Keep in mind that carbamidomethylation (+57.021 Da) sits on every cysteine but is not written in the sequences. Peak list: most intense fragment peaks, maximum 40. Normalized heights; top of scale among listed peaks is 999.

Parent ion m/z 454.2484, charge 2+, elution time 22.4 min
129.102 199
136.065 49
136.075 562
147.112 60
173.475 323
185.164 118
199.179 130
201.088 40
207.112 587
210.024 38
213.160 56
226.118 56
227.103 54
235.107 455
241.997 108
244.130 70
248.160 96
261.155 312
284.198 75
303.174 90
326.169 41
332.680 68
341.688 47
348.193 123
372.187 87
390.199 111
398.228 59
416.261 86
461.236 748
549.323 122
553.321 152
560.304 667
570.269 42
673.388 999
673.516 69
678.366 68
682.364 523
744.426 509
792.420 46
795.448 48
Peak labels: 129.10 = y1-H2O | 136.08 = imm(Y) | 147.11 = y1 | 185.16 = LV-CO internal | 201.09 = AE internal | 207.11 = a2 | 213.16 = LV internal | 235.11 = b2 | 244.13 = y2-NH3 | 261.16 = y2 | 284.20 = ALV internal | 348.19 = b3 | 372.19 = y3-H2O | 390.20 = y3 | 461.24 = y4 | 560.30 = y5 | 673.39 = y6 | 744.43 = y7
Peptide: YALVAENK
Certainty: 0.99
Not ruled out: n/a
PTMs: none; Error: +1.3 ppm; Matched intensity: 71%; Bond coverage: 7 of 7; Taxon: Schizosaccharomyces japonicus; Order not fixed by the main ion series: none

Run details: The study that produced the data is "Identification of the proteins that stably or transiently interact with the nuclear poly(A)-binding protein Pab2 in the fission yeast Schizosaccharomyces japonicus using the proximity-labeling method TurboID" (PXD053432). The sample was taken from Schizosaccharomyces japonicus. Experimental condition: material: vegetative cells; genotype: parental strain (untagged); treatment: no bait (parental control); extract: streptavidin enrichment of biotinylated proteins. Proteins were digested with trypsin. Run on Orbitrap Fusion, fragmented with HCD.